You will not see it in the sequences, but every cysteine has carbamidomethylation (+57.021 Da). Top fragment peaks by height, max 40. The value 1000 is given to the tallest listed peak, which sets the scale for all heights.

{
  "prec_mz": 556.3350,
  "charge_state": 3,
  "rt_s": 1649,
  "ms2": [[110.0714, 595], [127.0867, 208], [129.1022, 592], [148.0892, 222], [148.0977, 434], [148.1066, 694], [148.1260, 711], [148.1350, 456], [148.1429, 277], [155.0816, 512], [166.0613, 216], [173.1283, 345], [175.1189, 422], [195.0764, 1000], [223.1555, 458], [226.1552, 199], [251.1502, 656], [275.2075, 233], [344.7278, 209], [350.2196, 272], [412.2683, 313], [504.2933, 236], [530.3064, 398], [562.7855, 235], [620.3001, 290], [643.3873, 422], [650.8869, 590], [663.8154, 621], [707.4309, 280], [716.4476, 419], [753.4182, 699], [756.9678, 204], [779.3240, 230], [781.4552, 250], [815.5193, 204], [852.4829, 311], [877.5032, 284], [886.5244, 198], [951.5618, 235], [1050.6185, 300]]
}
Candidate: GPVLHIVVVGFHHKK
ID confidence: 0.99
Not ruled out: n/a
Modifications: none; Precursor mass error: +0.0 ppm; Bond coverage: 10 of 14; Organism: Homo sapiens; Measured neutral mass: 1665.983 Da; Order not shown by the fragments: G1-P2, G10-H12
Peak annotations: 753.42 is y6, 110.07 is imm. H, 129.10 is y1-H2O, 650.89 is y11²⁺, 155.08 is b2, 716.45 is b7, 412.27 is y3, 852.48 is y7, 1050.62 is y9, 707.43 is y12²⁺, 350.22 is internal-VLH, 504.29 is b5, 951.56 is y8, 275.21 is y2, 127.09 is a2, 756.97 is y13²⁺, 815.52 is b8, 226.16 is a3

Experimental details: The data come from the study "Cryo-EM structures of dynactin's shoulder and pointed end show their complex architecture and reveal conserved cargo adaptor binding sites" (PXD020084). Taxonomy: Homo sapiens. Sample details: run type: fraction series; material: purified dynactin complex from brain; treatment: BS3 crosslinking; dose: 1.5 mM BS3; time: 2 hours crosslinking at 4 °C; extract: strong cation exchange crosslink enrichment; fraction: SCX fractions 24-27. Protease used: trypsin. MS/MS acquired on Orbitrap Fusion Lumos.